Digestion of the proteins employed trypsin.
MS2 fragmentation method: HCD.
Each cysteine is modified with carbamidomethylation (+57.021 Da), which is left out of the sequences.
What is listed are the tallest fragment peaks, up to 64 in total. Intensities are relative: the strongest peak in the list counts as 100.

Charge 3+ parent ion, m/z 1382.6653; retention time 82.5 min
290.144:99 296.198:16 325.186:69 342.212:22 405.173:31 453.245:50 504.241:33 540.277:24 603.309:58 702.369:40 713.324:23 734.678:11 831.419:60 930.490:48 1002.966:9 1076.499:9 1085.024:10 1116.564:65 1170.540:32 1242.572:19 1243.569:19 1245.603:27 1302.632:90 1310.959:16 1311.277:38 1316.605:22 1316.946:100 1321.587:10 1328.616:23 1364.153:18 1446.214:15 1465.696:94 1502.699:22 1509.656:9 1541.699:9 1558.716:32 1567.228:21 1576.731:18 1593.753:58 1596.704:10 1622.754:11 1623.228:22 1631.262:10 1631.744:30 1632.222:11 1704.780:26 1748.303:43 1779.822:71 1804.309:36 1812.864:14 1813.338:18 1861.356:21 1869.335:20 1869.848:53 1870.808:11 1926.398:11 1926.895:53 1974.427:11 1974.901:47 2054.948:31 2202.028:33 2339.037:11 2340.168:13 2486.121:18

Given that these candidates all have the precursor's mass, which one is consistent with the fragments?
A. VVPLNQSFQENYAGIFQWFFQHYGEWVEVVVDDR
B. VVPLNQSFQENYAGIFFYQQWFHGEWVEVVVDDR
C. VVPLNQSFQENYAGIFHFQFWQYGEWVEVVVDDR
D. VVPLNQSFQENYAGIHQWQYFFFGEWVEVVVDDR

C
Matches (b and y ions) = 23 for A, 22 for B, 28 for C and 22 for D.

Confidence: 0.99
Assigned peaks: 290.144 -> y2; 1465.696 -> y12; 1302.632 -> y11; 1779.822 -> y14; 325.186 -> PLN internal; 1116.564 -> y9; 831.419 -> y7; 1593.753 -> y13; 603.309 -> y5; 1926.895 -> y15; 1869.848 -> y30²⁺ iso1; 453.245 -> PLNQ internal; 930.490 -> y8; 1748.303 -> y28²⁺; 702.369 -> y6; 2202.028 -> y17; 504.241 -> y4; 1558.716 -> y25-NH3²⁺; 2054.948 -> y16; 405.173 -> y3; 1245.603 -> y10; 1704.780 -> y27²⁺; 540.277 -> PLNQS internal; 1328.616 -> y21²⁺; 1502.699 -> y24²⁺; 1567.228 -> y25²⁺; 1869.335 -> y30²⁺; 1243.569 -> y19²⁺; 1364.153 -> y22²⁺; 1813.338 -> b30-NH3²⁺; 1576.731 -> y13-NH3; 2486.121 -> y19; 296.198 -> b3; 1812.864 -> b30-H2O²⁺; 1622.754 -> y26-NH3²⁺; 1974.427 -> y32²⁺; 1631.262 -> y26²⁺